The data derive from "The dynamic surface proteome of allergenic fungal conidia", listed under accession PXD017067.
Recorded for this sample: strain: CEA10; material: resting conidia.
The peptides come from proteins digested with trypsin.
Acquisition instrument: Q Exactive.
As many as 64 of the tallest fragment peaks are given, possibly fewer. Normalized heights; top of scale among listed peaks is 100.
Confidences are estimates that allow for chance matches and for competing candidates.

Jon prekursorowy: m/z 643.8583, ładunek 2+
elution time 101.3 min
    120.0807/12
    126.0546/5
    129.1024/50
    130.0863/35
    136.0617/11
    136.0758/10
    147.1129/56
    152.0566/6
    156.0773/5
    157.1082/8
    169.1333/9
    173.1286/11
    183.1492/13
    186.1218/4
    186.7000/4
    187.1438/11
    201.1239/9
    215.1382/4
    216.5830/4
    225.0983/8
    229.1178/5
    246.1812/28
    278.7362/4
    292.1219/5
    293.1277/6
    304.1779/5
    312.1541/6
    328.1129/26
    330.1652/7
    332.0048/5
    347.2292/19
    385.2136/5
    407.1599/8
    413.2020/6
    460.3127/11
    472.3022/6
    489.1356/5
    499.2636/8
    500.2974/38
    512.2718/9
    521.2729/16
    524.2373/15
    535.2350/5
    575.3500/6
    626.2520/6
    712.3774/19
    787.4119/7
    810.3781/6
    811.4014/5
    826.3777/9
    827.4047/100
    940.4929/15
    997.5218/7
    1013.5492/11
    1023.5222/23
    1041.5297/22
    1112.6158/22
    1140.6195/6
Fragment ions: [(120.0807, "immonium F"), (129.1024, "y1-H2O"), (130.0863, "y1-NH3"), (147.1129, "y1"), (173.1286, "internal-TV-CO"), (187.1438, "internal-IT-CO"), (201.1239, "internal-TV"), (215.1382, "internal-IT"), (229.1178, "internal-DI"), (246.1812, "y2"), (304.1779, "b2"), (312.1541, "internal-VPD"), (328.1129, "internal-PDD"), (330.1652, "internal-DIT"), (347.2292, "y3"), (460.3127, "y4"), (472.3022, "a4"), (500.2974, "b4"), (512.2718, "b9-H2O²⁺"), (521.2729, "b9²⁺"), (524.2373, "internal-PVPDD"), (712.3774, "b6"), (787.4119, "y7"), (810.3781, "b7-NH3"), (827.4047, "b7"), (940.4929, "b8"), (1023.5222, "b9-H2O"), (1041.5297, "b9")]
First choice: RFPVPDDITVK [secure]
Mods: none; Molecular formula: C59H95N15O17; Precursor mass error: -0.8 ppm; Cleavages seen: 7 of 10; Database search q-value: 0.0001; Specificity: one end was not made by the enzyme; Order taken from the database: R1-F2, P3-V4, P5-D6